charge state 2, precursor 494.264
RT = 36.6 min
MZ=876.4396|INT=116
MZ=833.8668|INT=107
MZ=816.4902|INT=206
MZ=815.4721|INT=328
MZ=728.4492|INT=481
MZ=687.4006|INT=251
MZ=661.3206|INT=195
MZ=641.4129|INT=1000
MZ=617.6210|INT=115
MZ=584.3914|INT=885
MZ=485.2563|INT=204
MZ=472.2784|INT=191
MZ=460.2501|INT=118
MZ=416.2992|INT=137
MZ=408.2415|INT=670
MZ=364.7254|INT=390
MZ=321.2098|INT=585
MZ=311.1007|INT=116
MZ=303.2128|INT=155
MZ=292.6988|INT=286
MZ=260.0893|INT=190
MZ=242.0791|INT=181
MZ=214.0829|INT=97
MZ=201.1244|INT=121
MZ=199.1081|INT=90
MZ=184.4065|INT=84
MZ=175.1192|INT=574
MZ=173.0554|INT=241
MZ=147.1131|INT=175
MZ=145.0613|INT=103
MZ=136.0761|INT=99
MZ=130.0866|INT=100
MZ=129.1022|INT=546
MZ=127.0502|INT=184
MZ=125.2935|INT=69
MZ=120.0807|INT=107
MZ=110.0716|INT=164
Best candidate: GDSSGPALKR - 99%
Matched intensity: 66%; Cleavages seen: 7 of 9; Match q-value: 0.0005; Protein match: Septin-9 (SEPTIN9, Q9UHD8); Neutral mass: 986.513 Da
Identified fragments: 145.0613 [a2], 173.0554 [b2], 175.1192 [y1], 242.0791 [b3-18], 260.0893 [b3], 292.6988 [y5^2], 303.2128 [y2], 321.2098 [y6^2], 364.7254 [y7^2], 408.2415 [y8^2], 416.2992 [y3], 485.2563 [p-18^2], 584.3914 [y5], 641.4129 [y6], 728.4492 [y7], 815.4721 [y8]

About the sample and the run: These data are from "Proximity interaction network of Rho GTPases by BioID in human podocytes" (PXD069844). Sample from Homo sapiens. Sample details: material: immortalized podocytes, streptavidin pulldown; treatment: BioID bait Rac1; genotype: nucleotide-free mutant. Enzyme used for proteolysis: trypsin. MS/MS acquired on Orbitrap Fusion.